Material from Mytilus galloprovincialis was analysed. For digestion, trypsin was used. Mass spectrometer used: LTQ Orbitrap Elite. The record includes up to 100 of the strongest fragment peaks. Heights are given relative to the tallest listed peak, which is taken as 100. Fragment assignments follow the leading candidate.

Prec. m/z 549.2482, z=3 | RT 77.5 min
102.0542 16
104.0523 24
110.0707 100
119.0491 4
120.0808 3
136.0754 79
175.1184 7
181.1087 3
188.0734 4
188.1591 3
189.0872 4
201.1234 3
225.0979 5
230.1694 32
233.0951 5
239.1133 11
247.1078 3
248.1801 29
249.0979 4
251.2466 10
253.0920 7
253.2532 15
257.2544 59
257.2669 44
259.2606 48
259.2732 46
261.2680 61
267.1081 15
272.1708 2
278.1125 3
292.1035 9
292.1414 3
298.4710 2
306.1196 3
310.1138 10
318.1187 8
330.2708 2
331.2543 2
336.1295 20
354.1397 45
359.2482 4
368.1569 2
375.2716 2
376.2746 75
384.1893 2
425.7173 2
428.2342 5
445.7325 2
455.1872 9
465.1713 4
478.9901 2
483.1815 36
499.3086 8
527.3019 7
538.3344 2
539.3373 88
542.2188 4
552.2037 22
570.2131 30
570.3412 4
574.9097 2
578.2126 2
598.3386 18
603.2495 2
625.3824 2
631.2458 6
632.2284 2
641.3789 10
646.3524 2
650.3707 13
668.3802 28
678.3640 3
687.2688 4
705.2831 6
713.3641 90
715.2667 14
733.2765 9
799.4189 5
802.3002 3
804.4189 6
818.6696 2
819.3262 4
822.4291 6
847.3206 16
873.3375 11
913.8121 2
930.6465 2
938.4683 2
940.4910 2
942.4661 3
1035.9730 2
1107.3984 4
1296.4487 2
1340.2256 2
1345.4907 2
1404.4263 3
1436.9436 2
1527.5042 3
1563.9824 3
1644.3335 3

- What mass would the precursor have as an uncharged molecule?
  First m/z − 1.00728, then × 3: 1644.723 Da.

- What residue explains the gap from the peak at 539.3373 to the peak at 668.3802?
  Spacing 129.0429 -> glutamate (E), residue mass 129.0426.

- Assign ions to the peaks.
  102.0542 imm E, 104.0523 imm M, 110.0707 imm H, 136.0754 imm Y, 189.0872 a2, 230.1694 tag ion, 239.1133 int(TH), 249.0979 int(HE-H2O), 267.1081 int(HE), 278.1125 int(YN), 336.1295 b3-H2O, 354.1397 b3, 359.2482 y1-NH3, 368.1569 int(THE), 376.2746 y1, 455.1872 a4, 465.1713 b4-H2O, 483.1815 b4, 539.3373 y2, 542.2188 a5, 552.2037 b5-H2O, 570.2131 b5, 650.3707 y3-H2O, 668.3802 y3, 705.2831 a6, 715.2667 b6-H2O, 733.2765 b6, 799.4189 y4, 819.3262 a7, 847.3206 b7, 1107.3984 b9

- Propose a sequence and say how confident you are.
  DTHESYNMEYK(tmt) - 0.99